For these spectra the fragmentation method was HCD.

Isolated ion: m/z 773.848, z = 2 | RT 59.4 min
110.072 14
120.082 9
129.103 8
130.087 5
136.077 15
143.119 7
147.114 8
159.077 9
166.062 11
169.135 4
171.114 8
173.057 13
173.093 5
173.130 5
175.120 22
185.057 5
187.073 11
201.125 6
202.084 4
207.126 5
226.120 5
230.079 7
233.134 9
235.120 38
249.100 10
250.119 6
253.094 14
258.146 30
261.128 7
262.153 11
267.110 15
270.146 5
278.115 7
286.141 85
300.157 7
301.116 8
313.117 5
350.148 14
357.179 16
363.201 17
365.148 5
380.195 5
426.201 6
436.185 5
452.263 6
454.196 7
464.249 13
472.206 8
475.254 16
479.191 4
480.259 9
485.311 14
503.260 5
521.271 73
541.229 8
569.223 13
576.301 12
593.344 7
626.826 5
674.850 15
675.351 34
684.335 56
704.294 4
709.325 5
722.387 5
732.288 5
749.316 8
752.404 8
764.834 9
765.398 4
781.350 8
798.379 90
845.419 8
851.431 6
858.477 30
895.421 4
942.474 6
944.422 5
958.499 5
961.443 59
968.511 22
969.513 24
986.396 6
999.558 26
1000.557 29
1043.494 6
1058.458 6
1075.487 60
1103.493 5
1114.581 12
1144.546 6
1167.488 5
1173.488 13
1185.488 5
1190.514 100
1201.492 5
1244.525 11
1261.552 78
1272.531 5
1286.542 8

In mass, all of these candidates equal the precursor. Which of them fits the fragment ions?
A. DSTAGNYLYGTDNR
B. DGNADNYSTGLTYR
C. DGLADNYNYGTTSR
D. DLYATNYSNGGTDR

C.

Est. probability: 0.99
Explained peaks: 175.120 y1 | 262.153 y2 | 363.201 y3 | 464.249 y4 | 521.271 y5 | 684.335 y6 | 798.379 y7 | 961.443 y8 | 1075.487 y9 | 1190.514 y10 | 1261.552 y11 | 173.057 b2 | 286.141 b3 | 357.179 b4 | 472.206 b5 | 749.316 b7 | 503.260 y5-H2O | 781.350 y7-NH3 | 944.422 y8-NH3 | 1058.458 y9-NH3 | 1173.488 y10-NH3 | 1244.525 y11-NH3 | 454.196 b5-H2O | 569.223 b6-NH3 | 732.288 b7-NH3 | 258.146 a3 | 143.119 internal GL-CO | 159.077 internal GT | 171.114 internal GL | 187.073 internal AD | 202.084 internal DN-CO | 230.079 internal DN | 250.119 internal NY-CO | 278.115 internal NY | 300.157 internal LAD | 301.116 internal ADN | 436.185 internal NYGT | 136.077 Y immonium